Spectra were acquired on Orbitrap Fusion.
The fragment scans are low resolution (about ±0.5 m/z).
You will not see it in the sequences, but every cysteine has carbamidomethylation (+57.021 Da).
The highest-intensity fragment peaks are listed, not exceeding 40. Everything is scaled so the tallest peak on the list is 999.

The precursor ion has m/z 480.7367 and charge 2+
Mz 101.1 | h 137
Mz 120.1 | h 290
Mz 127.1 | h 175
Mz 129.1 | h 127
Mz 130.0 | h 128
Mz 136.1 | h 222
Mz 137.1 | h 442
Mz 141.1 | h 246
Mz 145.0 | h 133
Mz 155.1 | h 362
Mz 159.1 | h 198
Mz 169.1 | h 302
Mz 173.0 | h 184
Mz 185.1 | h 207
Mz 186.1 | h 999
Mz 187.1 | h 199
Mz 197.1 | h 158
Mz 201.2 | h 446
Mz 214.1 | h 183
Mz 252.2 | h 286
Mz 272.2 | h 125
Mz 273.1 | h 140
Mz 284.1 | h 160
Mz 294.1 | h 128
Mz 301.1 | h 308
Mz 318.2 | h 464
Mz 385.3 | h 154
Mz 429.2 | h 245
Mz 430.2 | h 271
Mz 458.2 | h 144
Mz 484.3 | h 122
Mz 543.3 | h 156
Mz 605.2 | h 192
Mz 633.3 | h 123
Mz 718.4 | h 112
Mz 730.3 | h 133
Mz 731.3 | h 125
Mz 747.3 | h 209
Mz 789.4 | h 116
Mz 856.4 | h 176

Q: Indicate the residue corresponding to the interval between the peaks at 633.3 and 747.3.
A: A gap of 114.0 fits asparagine (N), residue mass 114.0.

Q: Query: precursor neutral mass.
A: 959.459 Da, i.e. (m/z − 1.00728) × 2.

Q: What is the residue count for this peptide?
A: Its length is 7 residues.

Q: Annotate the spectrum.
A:
y1: 155.1
y2: 318.2
y4: 633.3
y5: 747.3
b2: 214.1
y1-H2O: 137.1
y2-NH3: 301.1
y3-H2O: 429.2
y3-NH3: 430.2
y5-NH3: 730.3
b2-NH3: 197.1
b6-NH3: 789.4
a2: 186.1
Y immonium: 136.1
W immonium: 159.1

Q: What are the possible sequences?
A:
1. NVNWEYK[Label:13C(6)15N(2)]	99%

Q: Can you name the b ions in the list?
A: b2.

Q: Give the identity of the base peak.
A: m/z 186.1 is identified as a2, representing the first 2 residues (NV), charge 1+, minus CO.